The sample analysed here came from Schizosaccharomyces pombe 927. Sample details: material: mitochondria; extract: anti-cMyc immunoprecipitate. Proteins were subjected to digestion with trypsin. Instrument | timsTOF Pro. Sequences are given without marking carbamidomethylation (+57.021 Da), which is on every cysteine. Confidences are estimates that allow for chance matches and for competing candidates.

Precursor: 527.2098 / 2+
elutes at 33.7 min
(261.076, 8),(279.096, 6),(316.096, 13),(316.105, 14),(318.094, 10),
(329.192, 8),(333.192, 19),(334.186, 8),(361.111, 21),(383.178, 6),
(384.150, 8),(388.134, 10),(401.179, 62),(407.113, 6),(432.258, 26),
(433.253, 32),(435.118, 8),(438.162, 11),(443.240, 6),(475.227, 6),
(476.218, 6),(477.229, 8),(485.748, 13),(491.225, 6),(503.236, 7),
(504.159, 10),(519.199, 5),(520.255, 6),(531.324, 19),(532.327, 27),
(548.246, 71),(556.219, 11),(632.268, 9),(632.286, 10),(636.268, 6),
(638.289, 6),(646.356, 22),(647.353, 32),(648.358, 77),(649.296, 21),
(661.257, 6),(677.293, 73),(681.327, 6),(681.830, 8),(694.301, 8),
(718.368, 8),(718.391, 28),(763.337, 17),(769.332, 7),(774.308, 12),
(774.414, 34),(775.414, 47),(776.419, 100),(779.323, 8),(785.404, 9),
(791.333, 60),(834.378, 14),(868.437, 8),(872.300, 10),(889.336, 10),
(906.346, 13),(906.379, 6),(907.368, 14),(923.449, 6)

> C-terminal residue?
Glutamate, i.e. E.

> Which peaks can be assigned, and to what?
384.150 b(3)-NH3, 401.179 b(3), 520.255 a(4), 548.246 b(4), 649.296 a(5), 677.293 b(5), 763.337 a(6), 774.308 b(6)-NH3, 791.333 b(6), 889.336 b(7)-NH3

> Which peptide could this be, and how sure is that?
REDFENDE, probability 99%
Another precursor seems to contribute: EM(ox)GADVVSAR/2 at m/z 525.75, with 432.258 y(4), 531.324 y(5), 646.356 y(6), 774.414 y(8)